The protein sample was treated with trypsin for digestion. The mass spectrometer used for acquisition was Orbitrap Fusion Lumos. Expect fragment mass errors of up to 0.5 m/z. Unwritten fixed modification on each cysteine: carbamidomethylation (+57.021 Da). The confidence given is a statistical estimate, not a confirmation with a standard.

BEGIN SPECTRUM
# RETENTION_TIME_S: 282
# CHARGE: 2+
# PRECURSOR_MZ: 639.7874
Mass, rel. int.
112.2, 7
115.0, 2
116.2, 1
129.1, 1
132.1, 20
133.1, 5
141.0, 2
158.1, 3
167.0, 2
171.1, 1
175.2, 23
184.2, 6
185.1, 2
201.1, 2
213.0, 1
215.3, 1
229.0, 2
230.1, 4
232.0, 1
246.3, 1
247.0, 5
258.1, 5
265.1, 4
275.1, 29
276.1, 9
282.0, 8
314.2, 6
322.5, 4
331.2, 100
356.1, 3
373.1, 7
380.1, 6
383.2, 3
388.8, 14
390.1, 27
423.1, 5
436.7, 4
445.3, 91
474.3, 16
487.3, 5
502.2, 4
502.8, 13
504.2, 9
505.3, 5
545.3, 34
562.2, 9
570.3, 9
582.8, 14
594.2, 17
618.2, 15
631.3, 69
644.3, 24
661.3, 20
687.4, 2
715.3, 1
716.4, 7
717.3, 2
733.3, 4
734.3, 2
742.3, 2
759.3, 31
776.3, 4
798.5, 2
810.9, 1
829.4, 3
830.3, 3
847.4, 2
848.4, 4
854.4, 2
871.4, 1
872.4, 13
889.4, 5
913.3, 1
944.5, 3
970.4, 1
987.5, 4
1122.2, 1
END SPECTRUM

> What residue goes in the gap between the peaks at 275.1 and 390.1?
The separation is 115.0, consistent with aspartate (D) at residue mass 115.0.

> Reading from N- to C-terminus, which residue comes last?
Residue: arginine (R).

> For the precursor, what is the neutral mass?
The expression (m/z − 1.00728) × 2 evaluates to 1277.560 Da.

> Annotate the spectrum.
175.2 = y1, 331.2 = y2, 562.2 = y4, 661.3 = y5, 776.3 = y6, 388.8 = y6^2, 889.4 = y7, 445.3 = y7^2, 502.8 = y8^2, 582.8 = y9^2, 275.1 = b2, 390.1 = b3, 618.2 = b5, 158.1 = y1-17, 314.2 = y2-17, 545.3 = y4-17, 644.3 = y5-17, 759.3 = y6-17, 872.4 = y7-17, 987.5 = y8-17, 258.1 = b2-17, 373.1 = b3-17, 247.0 = a2

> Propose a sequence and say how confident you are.
NCDLDVACRR (99%)

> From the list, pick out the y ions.
y1, y2, y4, y5, y6, y7, y8 and y9.

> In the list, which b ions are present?
b2, b3 and b5.

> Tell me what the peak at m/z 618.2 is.
m/z 618.2 is labelled b5, which refers to the first 5 residues (NCDLD), charge 1+.